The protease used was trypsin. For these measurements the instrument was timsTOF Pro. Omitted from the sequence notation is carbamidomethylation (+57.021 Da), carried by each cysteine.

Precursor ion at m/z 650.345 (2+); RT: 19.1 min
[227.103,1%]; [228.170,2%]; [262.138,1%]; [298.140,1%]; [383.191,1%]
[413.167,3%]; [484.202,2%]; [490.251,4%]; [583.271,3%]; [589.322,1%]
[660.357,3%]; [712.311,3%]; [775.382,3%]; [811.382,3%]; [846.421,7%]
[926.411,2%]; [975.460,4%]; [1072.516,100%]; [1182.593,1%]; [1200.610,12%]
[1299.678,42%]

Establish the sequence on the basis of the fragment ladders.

Precursor m/z = 650.345, charge = 2+, neutral mass = 1298.675 Da.

Take water plus a proton (19.018) as the start and read the y series from the C-terminus:
y2 262.138: +243.120 = maybe D + K, or G + W, or R + S; order not shown
y4 490.251: +228.113 = maybe D + L/I, or E + V, or M + P; order not shown
y5 589.322: +99.071 = V
y6 660.357: +71.035 = A
y7 775.382: +115.025 = D
y8 846.421: +71.039 = A
y9 975.460: +129.039 = E
y10 1072.516: +97.056 = P
y11 1200.610: +128.094 = K
Spacing between the final y ion and MH+: 99.07 = V

Sequence with mass gaps: VKPEADAV<gap 228.113><gap 243.120>.

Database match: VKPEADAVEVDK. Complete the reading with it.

228.113: EV, 228.111 by calculation
243.120: DK, 243.122 by calculation
Whole peptide: calculated 1298.672 Da, measured 1298.675.

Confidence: 0.99
Marked peaks: 227.103: int. PE, 228.170: b2, 262.138: y2, 298.140: int. PEA, 413.167: int. PEAD, 484.202: int. PEADA, 490.251: y4, 583.271: int. PEADAV, 589.322: y5, 660.357: y6, 775.382: y7, 846.421: y8, 975.460: y9, 1072.516: y10, 1182.593: y11-H2O, 1200.610: y11, 1299.678: precursor